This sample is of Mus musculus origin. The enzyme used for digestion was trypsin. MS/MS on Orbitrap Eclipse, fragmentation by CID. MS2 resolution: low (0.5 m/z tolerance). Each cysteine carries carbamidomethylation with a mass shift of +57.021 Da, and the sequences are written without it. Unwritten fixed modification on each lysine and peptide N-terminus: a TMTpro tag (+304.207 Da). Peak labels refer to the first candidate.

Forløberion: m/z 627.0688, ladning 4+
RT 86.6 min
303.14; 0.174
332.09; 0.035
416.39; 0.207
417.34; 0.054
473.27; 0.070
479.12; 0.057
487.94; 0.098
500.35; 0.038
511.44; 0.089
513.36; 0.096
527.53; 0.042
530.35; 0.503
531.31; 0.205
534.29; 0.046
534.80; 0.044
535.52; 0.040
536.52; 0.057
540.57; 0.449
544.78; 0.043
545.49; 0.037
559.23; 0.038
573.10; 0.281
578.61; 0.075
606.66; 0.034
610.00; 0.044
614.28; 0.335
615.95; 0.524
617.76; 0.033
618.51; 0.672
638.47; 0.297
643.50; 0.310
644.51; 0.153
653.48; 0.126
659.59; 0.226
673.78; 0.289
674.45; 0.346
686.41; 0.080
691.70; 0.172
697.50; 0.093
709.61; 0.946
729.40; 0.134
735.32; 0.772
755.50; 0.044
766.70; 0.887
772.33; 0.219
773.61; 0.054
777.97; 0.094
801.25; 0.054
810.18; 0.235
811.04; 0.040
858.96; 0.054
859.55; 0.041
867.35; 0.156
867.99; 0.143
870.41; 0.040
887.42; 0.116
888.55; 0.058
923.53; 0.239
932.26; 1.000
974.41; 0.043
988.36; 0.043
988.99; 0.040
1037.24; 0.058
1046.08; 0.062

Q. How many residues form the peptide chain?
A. Residues: 19.

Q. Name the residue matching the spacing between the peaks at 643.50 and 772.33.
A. The gap is 128.83, which matches glutamate (E), residue mass 129.04.

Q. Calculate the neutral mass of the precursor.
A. 2504.246 Da, from (m/z − 1.00728) × 4.

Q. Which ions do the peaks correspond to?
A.
y2 +QR: 303.14
y3 +L: 416.39
y4 +N: 530.35
y5 +L: 643.50
y6 +E: 772.33
y7 +D: 887.42
y8 +S: 974.41
y8^2: 487.94
y9^2 +N: 544.78
y11^2 +AA: 615.95
b6^2: 500.35
b8^2 +FE: 638.47
b9^2 +A: 673.78
b10^2 +A: 709.61
b11^2 +N: 766.70
b12^2 +S: 810.18
b13^2 +D: 867.35
b14^2 +E: 932.26
y4-17: 513.36
y6-17: 755.50
b4-18: 729.40
y3 isotope: 417.34
y4 isotope: 531.31
y5 isotope: 644.51
y7 isotope: 888.55

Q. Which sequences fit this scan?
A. VETLHDFEAANSDELNLQR, confident, 99%

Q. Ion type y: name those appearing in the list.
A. y2, y3, y4, y5, y6, y7, y8, y9 and y11.

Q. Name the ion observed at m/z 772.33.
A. At m/z 772.33: y6, corresponding to the last 6 residues (ELNLQR), charge 1+.

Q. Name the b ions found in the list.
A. b6, b8, b9, b10, b11, b12, b13 and b14.